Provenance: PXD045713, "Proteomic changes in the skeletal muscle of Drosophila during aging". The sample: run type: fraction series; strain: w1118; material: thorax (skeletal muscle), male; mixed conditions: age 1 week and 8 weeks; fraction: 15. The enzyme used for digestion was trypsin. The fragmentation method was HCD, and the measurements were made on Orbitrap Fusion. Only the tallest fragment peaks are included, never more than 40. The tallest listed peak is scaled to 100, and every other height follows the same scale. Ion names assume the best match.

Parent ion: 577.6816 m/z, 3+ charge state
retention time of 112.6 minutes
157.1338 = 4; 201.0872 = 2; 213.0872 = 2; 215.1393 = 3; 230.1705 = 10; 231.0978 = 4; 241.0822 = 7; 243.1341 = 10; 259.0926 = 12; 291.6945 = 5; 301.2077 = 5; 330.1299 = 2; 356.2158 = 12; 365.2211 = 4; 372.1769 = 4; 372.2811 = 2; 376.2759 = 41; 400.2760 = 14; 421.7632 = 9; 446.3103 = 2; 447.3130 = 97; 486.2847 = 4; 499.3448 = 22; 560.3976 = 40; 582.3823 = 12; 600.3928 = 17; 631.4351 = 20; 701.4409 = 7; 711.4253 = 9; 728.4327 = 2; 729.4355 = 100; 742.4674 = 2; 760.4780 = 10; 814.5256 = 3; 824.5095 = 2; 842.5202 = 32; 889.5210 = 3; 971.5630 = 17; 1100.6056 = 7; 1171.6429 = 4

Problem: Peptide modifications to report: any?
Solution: Yes (a TMT 6/10/11-plex tag on the N-terminus and a TMT 6/10/11-plex tag on K12).

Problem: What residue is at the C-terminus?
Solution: Lysine, i.e. K.

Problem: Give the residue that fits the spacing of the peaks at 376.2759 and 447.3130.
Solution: Gap of 71.0371 observed, consistent with residue mass 71.0371 for alanine (A).

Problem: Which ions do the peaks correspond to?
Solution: internal EA 201.0872; internal TE-H2O 213.0872; internal EL-CO 215.1393; cleaved tag 230.1705; internal TE 231.0978; internal EE-H2O 241.0822; internal EL 243.1341; internal EE 259.0926; b1 301.2077; internal EEA 330.1299; internal ELE 372.1769; a2 372.2811; y1 376.2759; b2 400.2760; y2 447.3130; b3 499.3448; y3 560.3976; b4-H2O 582.3823; b4 600.3928; y4 631.4351; a5 701.4409; b5-H2O 711.4253; b5 729.4355; y5-H2O 742.4674; y5 760.4780; a6 814.5256; b6-H2O 824.5095; b6 842.5202; y6 889.5210; b7 971.5630; b8 1100.6056; b9 1171.6429

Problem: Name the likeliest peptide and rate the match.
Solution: [+229.1629]-AVVTELEEAIAK[+229.1629], probability 99%